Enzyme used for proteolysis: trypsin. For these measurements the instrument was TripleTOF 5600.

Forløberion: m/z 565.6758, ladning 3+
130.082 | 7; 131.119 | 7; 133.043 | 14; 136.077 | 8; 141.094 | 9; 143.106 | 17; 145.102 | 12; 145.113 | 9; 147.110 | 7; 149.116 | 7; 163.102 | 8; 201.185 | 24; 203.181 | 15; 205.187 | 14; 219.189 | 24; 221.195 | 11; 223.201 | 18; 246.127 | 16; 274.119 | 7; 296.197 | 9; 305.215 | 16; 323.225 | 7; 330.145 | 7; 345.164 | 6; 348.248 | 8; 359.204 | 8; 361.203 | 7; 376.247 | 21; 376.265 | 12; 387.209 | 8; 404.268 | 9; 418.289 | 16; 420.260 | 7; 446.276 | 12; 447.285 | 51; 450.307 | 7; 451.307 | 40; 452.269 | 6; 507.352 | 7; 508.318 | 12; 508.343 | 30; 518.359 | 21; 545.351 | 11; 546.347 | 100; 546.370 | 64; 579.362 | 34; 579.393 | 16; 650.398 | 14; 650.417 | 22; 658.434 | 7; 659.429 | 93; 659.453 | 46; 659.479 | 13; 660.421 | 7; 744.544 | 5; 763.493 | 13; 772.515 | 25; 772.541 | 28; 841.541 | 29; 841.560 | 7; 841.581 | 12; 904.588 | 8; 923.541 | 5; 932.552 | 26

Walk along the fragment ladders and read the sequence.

Charge 3+ and m/z 565.6758 put the neutral mass of the precursor at 1694.006 Da.

Start at 19.018 (water plus a proton) and follow the y series from the C-terminus:
y1 451.307: +432.289 = K(+304.21)
y2 508.343: +57.036 = G
y4 650.417: +142.074 = maybe A + A
y5 763.493: +113.076 = L/I
y6 923.541: +160.048 = C(+57.02)
MH+ exceeds the last y ion by 771.47, corresponding to a stretch of undetermined residues

b ions, from the N-terminus, starting at a proton (1.007):
b1 376.247: +375.240 = A with the terminal +304.21
b2 447.285: +71.038 = A
b3 546.347: +99.062 = V
b4 659.429: +113.082 = L/I
b5 772.515: +113.086 = L/I
b6 932.552: +160.037 = C(+57.02)

Together the steps give (+304.21)-AAVLLC(+57.02)L{142.074}GK(+304.21), with each open stretch written as its mass. Leu and Ile weigh the same, so both are written L.

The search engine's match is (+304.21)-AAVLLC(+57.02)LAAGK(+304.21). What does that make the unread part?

- AA: calculated 142.074, observed 142.074
Whole peptide: calculated 1694.037 Da, measured 1694.006.

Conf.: 90%
Marked peaks: [(546.35, "b3"), (659.43, "b4"), (447.29, "b2"), (451.31, "y1"), (508.34, "y2"), (932.55, "b6"), (772.52, "b5"), (650.42, "y4"), (376.25, "b1"), (518.36, "a3"), (133.04, "Imm-C(cam)"), (763.49, "y5"), (348.25, "a1"), (923.54, "y6")]